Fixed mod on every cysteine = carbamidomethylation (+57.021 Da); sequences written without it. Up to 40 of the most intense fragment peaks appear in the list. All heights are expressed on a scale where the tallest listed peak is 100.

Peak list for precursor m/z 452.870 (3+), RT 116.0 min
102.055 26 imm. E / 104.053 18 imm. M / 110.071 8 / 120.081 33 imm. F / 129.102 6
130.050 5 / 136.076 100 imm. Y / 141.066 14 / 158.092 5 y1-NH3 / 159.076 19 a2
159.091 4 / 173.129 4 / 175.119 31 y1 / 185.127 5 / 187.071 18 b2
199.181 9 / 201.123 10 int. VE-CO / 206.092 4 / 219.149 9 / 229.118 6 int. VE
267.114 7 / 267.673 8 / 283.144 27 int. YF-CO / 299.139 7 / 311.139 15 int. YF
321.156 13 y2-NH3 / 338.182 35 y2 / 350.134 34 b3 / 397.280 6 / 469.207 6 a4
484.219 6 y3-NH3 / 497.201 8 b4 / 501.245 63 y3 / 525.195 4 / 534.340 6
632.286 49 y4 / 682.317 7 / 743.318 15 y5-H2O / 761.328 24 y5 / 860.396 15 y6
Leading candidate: GEYFVEMYYR, 0.99
Intensity explained: 84% | Backbone bonds with an ion: 8 of 9 | Protein's organism: Homo sapiens | Residues the ladder does not order: G1-E2

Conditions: Biological source: Homo sapiens. Recorded for this sample: material: prostate tissue, FFPE radical prostatectomy; extract: whole cell protein extract, FASP digest; method: super-SILAC spike-in, SAX fractionation, Q Exactive. Proteins were digested with trypsin. The fragmentation method was HCD.